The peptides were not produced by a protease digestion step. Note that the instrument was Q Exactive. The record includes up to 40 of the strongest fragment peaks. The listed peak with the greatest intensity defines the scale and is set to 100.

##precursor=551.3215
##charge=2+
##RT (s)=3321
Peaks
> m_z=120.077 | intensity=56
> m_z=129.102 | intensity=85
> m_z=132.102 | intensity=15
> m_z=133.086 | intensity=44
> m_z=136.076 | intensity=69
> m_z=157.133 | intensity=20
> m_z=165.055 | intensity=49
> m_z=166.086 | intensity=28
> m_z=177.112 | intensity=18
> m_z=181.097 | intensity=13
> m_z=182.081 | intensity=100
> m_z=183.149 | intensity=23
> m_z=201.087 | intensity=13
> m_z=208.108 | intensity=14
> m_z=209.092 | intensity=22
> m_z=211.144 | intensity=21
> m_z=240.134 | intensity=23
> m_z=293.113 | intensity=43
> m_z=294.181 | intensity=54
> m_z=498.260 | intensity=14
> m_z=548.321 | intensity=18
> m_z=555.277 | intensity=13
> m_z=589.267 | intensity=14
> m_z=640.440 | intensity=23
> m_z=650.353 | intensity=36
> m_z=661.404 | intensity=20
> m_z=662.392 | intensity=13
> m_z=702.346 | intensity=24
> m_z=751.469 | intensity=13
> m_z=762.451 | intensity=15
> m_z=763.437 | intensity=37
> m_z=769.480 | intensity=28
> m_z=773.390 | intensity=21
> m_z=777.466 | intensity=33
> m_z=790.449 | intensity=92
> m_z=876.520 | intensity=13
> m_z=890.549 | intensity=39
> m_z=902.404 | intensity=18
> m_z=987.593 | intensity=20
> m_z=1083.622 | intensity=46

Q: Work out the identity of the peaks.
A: y(1) (166.086) | y(2) (294.181) | y(5) (650.353) | y(6) (763.437) | y(7) (876.520) | b(2)-H2O (208.108) | b(2)-NH3 (209.092) | b(5)-H2O (548.321) | b(6)-H2O (661.404) | b(6)-NH3 (662.392) | b(7)-H2O (790.449)

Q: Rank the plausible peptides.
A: QPILNLEKF
ID confidence: 99%
Could also be: none found

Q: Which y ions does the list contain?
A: y1, y2, y5, y6 and y7.

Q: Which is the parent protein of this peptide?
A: MAP kinase-activating death domain protein (MADD, Q8WXG6), residues 440 to 448.

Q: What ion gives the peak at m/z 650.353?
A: The ion observed at m/z 650.353 is y(5). It represents the last 5 residues (NLEKF), charge 1+.